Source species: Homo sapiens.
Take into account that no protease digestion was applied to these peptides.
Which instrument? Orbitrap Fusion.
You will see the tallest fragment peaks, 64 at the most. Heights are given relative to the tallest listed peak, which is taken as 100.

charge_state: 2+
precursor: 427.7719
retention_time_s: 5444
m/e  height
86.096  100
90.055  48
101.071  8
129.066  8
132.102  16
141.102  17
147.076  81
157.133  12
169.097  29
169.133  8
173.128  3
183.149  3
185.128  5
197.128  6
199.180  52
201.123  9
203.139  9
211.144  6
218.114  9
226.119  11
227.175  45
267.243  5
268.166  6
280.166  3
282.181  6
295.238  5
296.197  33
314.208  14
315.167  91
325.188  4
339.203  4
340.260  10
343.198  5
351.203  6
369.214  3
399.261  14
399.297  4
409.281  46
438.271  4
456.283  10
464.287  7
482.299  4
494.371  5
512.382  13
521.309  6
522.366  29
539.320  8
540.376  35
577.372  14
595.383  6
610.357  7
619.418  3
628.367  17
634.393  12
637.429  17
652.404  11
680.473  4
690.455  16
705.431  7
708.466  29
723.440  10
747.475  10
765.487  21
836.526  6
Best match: LLLSLPAGA, probability 99%
Modified residues: none
Calculated mass: 853.5273 Da
Share of listed intensity explained: 80%
Bond coverage: 6 of 8
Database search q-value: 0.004
Source protein: Glypican-6 (GPC6, Q9Y625)
Residues: 15-23
Order not shown by the fragments: S4-L5
Fragment annotation: imm L/I (86.096) | y1 (90.055) | y2-H2O (129.066) | int. PA-CO (141.102) | y2 (147.076) | int. PA (169.097) | int. LS-CO (173.128) | int. LP-CO (183.149) | a2 (199.180) | int. LS (201.123) | int. LP (211.144) | y3 (218.114) | int. PAG (226.119) | b2 (227.175) | int. LPA (282.181) | int. LLS-H2O (296.197) | int. LLS (314.208) | y4 (315.167) | int. LPAG (339.203) | b3 (340.260) | int. SLPA (369.214) | b4-H2O (409.281) | a5 (512.382) | b5-H2O (522.366) | b5 (540.376) | y7-H2O (610.357) | b6-H2O (619.418) | y7 (628.367) | b6 (637.429) | a7 (680.473) | b7-H2O (690.455) | b7 (708.466) | y8-H2O (723.440) | b8-H2O (747.475) | b8 (765.487)